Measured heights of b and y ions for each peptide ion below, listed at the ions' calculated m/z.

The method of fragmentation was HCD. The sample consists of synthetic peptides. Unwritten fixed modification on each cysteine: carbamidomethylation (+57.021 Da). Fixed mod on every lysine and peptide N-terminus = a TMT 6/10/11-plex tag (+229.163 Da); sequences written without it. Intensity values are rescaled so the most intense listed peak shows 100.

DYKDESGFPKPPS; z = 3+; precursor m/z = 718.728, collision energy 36
300.155 / 100 <y3>
490.776 / 63 <b4(2+)>
700.859 / 43 <b8(2+)>
627.324 / 28 <b7(2+)>
754.466 / 27 <y5>
203.103 / 24 <y2>
555.298 / 20 <b5(2+)>
345.197 / 16 <b1>
928.014 / 16 <b10(2+)>
598.814 / 10 <b6(2+)>
657.413 / 7 <y4>
905.493 / 7 <y12(2+)>
1400.710 / 6 <b8>
433.263 / 5 <b3(2+)>
1045.588 / 5 <y8>
1174.631 / 5 <y9>
980.545 / 4 <b4>
1253.641 / 4 <b7>
508.260 / 3 <b2>
749.385 / 3 <b9(2+)>
823.961 / 3 <y11(2+)>
958.556 / 3 <y7>
377.737 / 2 <y5(2+)>
901.534 / 2 <y6>
451.271 / 1 <y6(2+)>
865.518 / 1 <b3>
1109.588 / 1 <b5>

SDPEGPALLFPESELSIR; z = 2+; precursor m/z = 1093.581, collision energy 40
432.229 / 100 <b2>
1754.932 / 41 <y16>
930.489 / 21 <y8>
883.436 / 19 <b7>
175.119 / 18 <y1>
1528.837 / 18 <y14>
704.394 / 16 <y6>
658.325 / 15 <b4>
317.202 / 14 <b1>
488.319 / 14 <y4>
996.520 / 14 <b8>
715.346 / 12 <b5>
1077.557 / 12 <y9>
1109.604 / 11 <b9>
1190.642 / 10 <y10>
1471.816 / 9 <y13>
1256.672 / 7 <b10>
1303.726 / 6 <y11>
375.235 / 4 <y3>
288.203 / 3 <y2>
529.282 / 3 <b3>
617.362 / 3 <y5>
1374.763 / 3 <y12>
812.399 / 2 <b6>
833.436 / 2 <y7>
1657.880 / 2 <y15>

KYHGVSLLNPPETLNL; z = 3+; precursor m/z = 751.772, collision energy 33
735.945 / 100 <b9(2+)>
678.924 / 21 <b8(2+)>
622.382 / 12 <b7(2+)>
783.425 / 9 <y7>
246.145 / 7 <y2>
565.840 / 6 <b6(2+)>
784.472 / 6 <b10(2+)>
897.519 / 4 <b12(2+)>
522.324 / 3 <b5(2+)>
1470.883 / 3 <b9>
444.279 / 2 <b3(2+)>
948.043 / 2 <b13(2+)>
472.790 / 1 <b4(2+)>

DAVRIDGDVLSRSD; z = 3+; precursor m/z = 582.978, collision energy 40
536.285 / 100 <b8(2+)>
450.261 / 65 <b6(2+)>
676.362 / 40 <y6>
577.294 / 35 <y5>
416.234 / 34 <b2>
848.411 / 33 <y8>
515.303 / 27 <b3>
336.206 / 25 <b4(2+)>
585.819 / 25 <b9(2+)>
345.197 / 22 <b1>
701.868 / 20 <y13(2+)>
642.361 / 16 <b10(2+)>
464.210 / 15 <y4>
963.438 / 13 <y9>
221.077 / 12 <y2>
685.878 / 8 <b11(2+)>
134.045 / 6 <y1>
1076.522 / 6 <y10>
478.772 / 5 <b7(2+)>
791.389 / 5 <y7>
392.748 / 4 <b5(2+)>
377.178 / 3 <y3>
1071.563 / 3 <b8>
1170.632 / 2 <b9>
666.349 / 1 <y12(2+)>

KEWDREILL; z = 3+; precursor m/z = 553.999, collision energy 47
509.292 / 100 <b4(2+)>
358.739 / 41 <b2(2+)>
451.779 / 18 <b3(2+)>
132.102 / 17 <y1>
245.186 / 13 <y2>
643.414 / 13 <y5>
294.218 / 11 <b1(2+)>
944.520 / 9 <y7>
587.343 / 7 <b5(2+)>
1017.577 / 5 <b4>
1073.563 / 5 <y8>
487.313 / 4 <y4>
587.428 / 4 <b1>
651.864 / 3 <b6(2+)>
716.471 / 3 <b2>
758.441 / 3 <y6>
358.270 / 2 <y3>
472.764 / 2 <y7(2+)>
537.285 / 2 <y8(2+)>